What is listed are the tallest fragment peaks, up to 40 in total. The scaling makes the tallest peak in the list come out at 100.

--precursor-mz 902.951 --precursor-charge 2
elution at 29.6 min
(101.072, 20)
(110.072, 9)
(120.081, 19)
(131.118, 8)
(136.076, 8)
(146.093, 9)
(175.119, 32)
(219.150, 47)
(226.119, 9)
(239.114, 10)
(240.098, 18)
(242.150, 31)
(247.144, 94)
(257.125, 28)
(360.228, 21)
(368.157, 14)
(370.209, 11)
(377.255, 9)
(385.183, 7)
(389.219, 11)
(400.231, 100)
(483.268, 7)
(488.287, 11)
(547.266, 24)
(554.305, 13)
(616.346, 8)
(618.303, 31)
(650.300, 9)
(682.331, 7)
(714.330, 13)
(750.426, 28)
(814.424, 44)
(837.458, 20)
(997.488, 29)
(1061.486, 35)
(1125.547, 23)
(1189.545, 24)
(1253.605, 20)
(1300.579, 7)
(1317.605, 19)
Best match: VFLQQQC[+57.0215]SPVAM[+15.9949]PQR (confidence 99%)
Share of listed intensity explained: 90%; Bond coverage: 10 of 14; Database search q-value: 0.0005; Precursor neutral mass: 1803.887 Da; Stretches of unproven order: V1-F2, C7-S8, P9-V10, P13-Q14
Assigned peaks:
(101.072, 20) = imm. Q
(110.072, 9) = unknown
(120.081, 19) = imm. F
(131.118, 8) = unknown
(136.076, 8) = unknown
(146.093, 9) = unknown
(175.119, 32) = y1
(219.150, 47) = a2
(226.119, 9) = int PQ
(239.114, 10) = unknown
(240.098, 18) = unknown
(242.150, 31) = int LQ
(247.144, 94) = b2
(257.125, 28) = int QQ
(360.228, 21) = b3
(368.157, 14) = unknown
(370.209, 11) = int LQQ
(377.255, 9) = unknown
(385.183, 7) = int QQQ
(389.219, 11) = int FLQ
(400.231, 100) = y3
(483.268, 7) = y4-CH4SO
(488.287, 11) = b4
(547.266, 24) = y4
(554.305, 13) = y5-CH4SO
(616.346, 8) = b5
(618.303, 31) = y5
(650.300, 9) = y11-H2O++
(682.331, 7) = unknown
(714.330, 13) = y12-H2O++
(750.426, 28) = y7-CH4SO
(814.424, 44) = y7
(837.458, 20) = y8-CH4SO
(997.488, 29) = y9-CH4SO
(1061.486, 35) = y9
(1125.547, 23) = y10-CH4SO
(1189.545, 24) = y10
(1253.605, 20) = y11-CH4SO
(1300.579, 7) = y11-NH3
(1317.605, 19) = y11

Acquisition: Recorded for this sample: material: painting ground layer (canvas). The proteins underwent trypsin digestion. Instrument: Q Exactive HF (fragmentation by HCD).